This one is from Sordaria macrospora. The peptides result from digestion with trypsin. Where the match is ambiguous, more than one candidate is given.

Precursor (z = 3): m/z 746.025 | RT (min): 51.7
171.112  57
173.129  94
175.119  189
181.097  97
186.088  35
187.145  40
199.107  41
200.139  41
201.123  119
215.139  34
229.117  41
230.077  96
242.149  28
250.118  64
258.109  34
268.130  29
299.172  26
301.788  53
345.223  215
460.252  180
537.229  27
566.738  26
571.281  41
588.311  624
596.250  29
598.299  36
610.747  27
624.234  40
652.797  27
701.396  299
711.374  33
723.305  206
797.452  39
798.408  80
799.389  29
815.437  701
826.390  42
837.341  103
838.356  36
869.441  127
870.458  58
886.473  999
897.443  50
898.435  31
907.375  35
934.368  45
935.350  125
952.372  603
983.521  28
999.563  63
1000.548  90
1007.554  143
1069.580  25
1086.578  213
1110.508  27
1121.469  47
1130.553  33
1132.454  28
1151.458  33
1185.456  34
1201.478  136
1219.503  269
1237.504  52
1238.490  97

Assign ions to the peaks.
internal AV 171.112
internal SI-CO 173.129
y1 175.119
internal PT-H2O 181.097
internal AN 186.088
internal PT 199.107
internal SI 201.123
b2 230.077
internal IQ 242.149
internal GEA 258.109
internal IAN 299.172
y3 345.223
y4 460.252
b11-H2O++ 566.738
y5-NH3 571.281
y5 588.311
b12-NH3++ 610.747
b6 624.234
y6 701.396
b7 723.305
y7-NH3 798.408
y7 815.437
b8 837.341
y8-NH3 869.441
y8 886.473
b9-H2O 934.368
b9-NH3 935.350
b9 952.372
y9 999.563
y10-NH3 1069.580
y10 1086.578
b11-H2O 1132.454
b12-H2O 1219.503
b12 1237.504

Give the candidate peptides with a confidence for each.
- DNGEAHVNDPTSIANIQDAVR (confident)

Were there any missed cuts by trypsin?
None present.